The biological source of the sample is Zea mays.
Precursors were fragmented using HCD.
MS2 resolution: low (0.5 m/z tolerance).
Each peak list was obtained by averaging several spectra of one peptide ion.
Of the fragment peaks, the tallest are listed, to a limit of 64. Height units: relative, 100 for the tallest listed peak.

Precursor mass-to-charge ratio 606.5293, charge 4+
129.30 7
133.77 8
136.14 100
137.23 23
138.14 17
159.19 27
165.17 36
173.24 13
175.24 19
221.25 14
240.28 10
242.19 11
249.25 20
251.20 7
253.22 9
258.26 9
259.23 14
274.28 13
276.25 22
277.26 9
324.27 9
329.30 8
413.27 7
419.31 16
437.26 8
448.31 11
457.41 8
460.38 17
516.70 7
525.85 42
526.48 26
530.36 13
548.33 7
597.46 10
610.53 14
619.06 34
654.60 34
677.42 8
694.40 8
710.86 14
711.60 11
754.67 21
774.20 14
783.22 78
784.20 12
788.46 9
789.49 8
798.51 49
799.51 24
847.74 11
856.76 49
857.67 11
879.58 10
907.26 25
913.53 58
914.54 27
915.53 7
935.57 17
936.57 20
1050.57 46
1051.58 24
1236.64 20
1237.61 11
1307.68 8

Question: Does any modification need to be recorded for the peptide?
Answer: Modifications to report: none.

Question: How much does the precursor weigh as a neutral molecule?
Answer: 2422.088 Da, where the mass equals 4 times (m/z − 1.00728).

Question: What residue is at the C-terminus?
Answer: R, arginine.

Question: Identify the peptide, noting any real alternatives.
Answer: FQGDYTFGSLAWHDGGSHWVR (near certain)

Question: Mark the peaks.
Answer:
136.14: Y immonium
783.22: y14(2+)
913.53: y8
856.76: y15(2+)
798.51: y7
1050.57: y9
525.85: y9(2+)
619.06: y10(2+)
654.60: y11(2+)
159.19: W immonium
914.54: y8 isotope
907.26: y16(2+)
1051.58: y9 isotope
799.51: y7 isotope
276.25: b2
754.67: y13(2+)
1236.64: y10
175.24: y1
460.38: y3
259.23: b2-17
274.28: y2
1237.61: y10 isotope
448.31: b4
597.46: y4
258.26: b2-18
1307.68: y11
694.40: b6-18
457.41: y8(2+)
413.27: y10(3+)

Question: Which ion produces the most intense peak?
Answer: m/z 136.14: Y immonium, the immonium ion of tyrosine.

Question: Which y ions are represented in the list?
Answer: y1, y2, y3, y4, y7, y8, y9, y10, y11, y13, y14, y15 and y16.

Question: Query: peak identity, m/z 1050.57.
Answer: Peak m/z 1050.57 -> y9: the last 9 residues (HDGGSHWVR), charge 1+.

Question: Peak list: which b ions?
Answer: b2 and b4.